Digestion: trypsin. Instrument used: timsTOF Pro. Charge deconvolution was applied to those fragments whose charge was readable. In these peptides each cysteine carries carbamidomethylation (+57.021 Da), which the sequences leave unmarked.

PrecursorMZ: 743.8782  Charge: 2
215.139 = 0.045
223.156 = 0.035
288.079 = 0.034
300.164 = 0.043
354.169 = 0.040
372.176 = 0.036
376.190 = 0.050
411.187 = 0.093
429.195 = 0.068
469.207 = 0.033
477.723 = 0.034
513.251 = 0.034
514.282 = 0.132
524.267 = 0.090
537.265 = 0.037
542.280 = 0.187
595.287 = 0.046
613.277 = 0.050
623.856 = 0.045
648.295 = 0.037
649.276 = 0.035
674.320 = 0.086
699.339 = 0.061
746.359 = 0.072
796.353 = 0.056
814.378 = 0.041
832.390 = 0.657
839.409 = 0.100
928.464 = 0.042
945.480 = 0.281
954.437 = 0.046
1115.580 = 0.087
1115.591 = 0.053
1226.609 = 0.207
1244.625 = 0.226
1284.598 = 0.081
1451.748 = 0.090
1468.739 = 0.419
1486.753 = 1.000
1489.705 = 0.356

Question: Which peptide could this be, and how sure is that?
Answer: EIEGLISAHDQFK (0.99)

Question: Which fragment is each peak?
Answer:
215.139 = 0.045 a2
223.156 = 0.035 none
288.079 = 0.034 none
300.164 = 0.043 none
354.169 = 0.040 b3-H2O
372.176 = 0.036 b3
376.190 = 0.050 none
411.187 = 0.093 b4-H2O
429.195 = 0.068 b4
469.207 = 0.033 none
477.723 = 0.034 none
513.251 = 0.034 none
514.282 = 0.132 a5
524.267 = 0.090 b5-H2O
537.265 = 0.037 y4
542.280 = 0.187 b5
595.287 = 0.046 none
613.277 = 0.050 none
623.856 = 0.045 none
648.295 = 0.037 none
649.276 = 0.035 none
674.320 = 0.086 y5
699.339 = 0.061 none
746.359 = 0.072 none
796.353 = 0.056 none
814.378 = 0.041 y7-H2O
832.390 = 0.657 y7
839.409 = 0.100 none
928.464 = 0.042 none
945.480 = 0.281 y8
954.437 = 0.046 none
1115.580 = 0.087 y10
1115.591 = 0.053 none
1226.609 = 0.207 y11-H2O
1244.625 = 0.226 y11
1284.598 = 0.081 none
1451.748 = 0.090 none
1468.739 = 0.419 none
1486.753 = 1.000 parent
1489.705 = 0.356 none

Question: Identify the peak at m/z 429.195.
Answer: The ion b4 accounts for m/z 429.195: the first 4 residues (EIEG), charge 1+.

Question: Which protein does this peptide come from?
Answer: Alpha-actinin-4 (Actn4, P57780), residues 563 to 575.

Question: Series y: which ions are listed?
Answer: y4, y5, y7, y8, y10 and y11.